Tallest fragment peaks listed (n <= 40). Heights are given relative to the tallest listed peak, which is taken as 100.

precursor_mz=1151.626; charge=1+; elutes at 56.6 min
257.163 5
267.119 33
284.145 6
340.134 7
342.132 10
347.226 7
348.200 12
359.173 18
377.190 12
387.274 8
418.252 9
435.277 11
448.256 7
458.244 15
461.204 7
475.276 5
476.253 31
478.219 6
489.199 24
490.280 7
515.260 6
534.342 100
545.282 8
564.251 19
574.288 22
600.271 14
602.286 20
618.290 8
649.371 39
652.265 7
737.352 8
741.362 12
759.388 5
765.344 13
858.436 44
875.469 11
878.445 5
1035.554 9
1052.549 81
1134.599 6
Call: YLPEDFIRV (confident, 99%)
Modified residues: none; Molecular formula: C55H82N12O15; Intensity explained: 46%; Bonds covered: 5 of 8; Measured neutral mass: 1150.619 Da
Fragment assignments:
- 342.132: PED internal
- 387.274: y3
- 489.199: PEDF internal
- 534.342: y4
- 600.271: b5-H2O
- 602.286: PEDFI internal
- 618.290: b5
- 649.371: y5
- 737.352: a6
- 765.344: b6
- 858.436: y7-NH3
- 875.469: y7
- 878.445: b7
- 1134.599: precursor-NH3

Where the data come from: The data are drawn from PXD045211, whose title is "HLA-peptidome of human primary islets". The sample originates from Homo sapiens. Protease: none. These spectra were measured on timsTOF SCP.